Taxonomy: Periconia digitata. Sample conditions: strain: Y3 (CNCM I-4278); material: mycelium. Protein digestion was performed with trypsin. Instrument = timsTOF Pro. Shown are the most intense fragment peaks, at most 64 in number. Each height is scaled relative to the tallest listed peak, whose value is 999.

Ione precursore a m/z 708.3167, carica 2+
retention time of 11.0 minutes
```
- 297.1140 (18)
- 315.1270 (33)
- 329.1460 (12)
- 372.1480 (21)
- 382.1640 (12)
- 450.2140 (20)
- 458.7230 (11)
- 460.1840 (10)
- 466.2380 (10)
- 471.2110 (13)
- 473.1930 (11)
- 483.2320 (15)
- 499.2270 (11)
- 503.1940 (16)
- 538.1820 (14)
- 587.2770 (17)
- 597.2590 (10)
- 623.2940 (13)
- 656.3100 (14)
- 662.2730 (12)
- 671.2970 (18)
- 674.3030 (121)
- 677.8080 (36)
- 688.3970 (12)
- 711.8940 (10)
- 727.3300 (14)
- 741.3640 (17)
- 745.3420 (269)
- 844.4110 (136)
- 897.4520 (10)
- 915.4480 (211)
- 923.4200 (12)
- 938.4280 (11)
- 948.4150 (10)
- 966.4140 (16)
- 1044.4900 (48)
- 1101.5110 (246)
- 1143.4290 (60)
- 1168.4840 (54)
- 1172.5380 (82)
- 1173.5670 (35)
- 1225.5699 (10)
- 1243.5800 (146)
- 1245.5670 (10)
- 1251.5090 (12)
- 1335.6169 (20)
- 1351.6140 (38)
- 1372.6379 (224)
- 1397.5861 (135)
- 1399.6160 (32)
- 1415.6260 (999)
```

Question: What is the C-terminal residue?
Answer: Residue: lysine (K).

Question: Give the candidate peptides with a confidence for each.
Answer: (+43.01)-EAAGEAVASHSDTK - fairly high

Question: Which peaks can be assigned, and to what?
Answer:
- y4, 450.21
- y5, 587.28
- y6, 674.30
- y7, 745.34
- y8, 844.41
- y9, 915.45
- y10, 1044.49
- y11, 1101.51
- y12, 1172.54
- y13, 1243.58
- b3, 315.13
- b4, 372.15
- b7, 671.30
- b10, 966.41
- b12, 1168.48
- y7-H2O, 727.33
- y13-H2O, 1225.57
- b3-H2O, 297.11
- b10-H2O, 948.42
- b13-H2O, 1251.51
- a10, 938.43
- prec, 1415.63
- internal AAGE, 329.15

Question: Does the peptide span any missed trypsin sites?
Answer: Zero missed sites.

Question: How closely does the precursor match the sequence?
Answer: Compared with the calculated m/z (708.3235), the error amounts to -9.6 ppm.

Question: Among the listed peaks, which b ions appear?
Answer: b3, b4, b7, b10 and b12.

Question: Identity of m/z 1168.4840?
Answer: The annotation at m/z 1168.4840 is b12, which stands for the first 12 residues (EAAGEAVASHSD), charge 1+.